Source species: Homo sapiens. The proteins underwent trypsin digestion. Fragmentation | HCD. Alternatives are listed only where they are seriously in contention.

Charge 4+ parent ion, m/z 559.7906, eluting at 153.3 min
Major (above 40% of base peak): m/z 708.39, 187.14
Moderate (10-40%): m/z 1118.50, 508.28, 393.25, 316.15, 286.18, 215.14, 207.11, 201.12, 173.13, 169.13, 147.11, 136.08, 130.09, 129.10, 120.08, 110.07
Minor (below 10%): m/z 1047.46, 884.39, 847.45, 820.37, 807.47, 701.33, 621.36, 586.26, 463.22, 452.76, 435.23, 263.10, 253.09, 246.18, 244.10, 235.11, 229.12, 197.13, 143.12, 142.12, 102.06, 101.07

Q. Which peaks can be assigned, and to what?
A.
147.11  y1
246.18  y2
393.25  y3
197.13  y3^2+
508.28  y4
621.36  y5
708.39  y6
807.47  y7
452.76  y8^2+
215.14  b2
286.18  b3
129.10  y1-18
130.09  y1-17
187.14  a2
173.13  SL-28 internal
201.12  SL internal
207.11  AY-28 internal
229.12  LD internal
235.11  AY internal
253.09  HD internal
263.10  DF internal
316.15  SLD internal
463.22  SLDF internal
110.07  imm H
120.08  imm F
136.08  imm Y

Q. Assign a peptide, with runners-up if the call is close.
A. TIAYGYIHDPSGGPVSLDFVK - 0.99

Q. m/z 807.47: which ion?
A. The ion observed at m/z 807.47 is y7. It represents the last 7 residues (VSLDFVK), charge 1+.

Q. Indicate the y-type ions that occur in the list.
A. y1, y2, y3, y4, y5, y6, y7 and y8.

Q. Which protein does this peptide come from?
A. Sarcosine dehydrogenase, mitochondrial (SARDH, Q9UL12), residues 864 to 884.

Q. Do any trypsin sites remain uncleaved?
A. Missed sites: 0.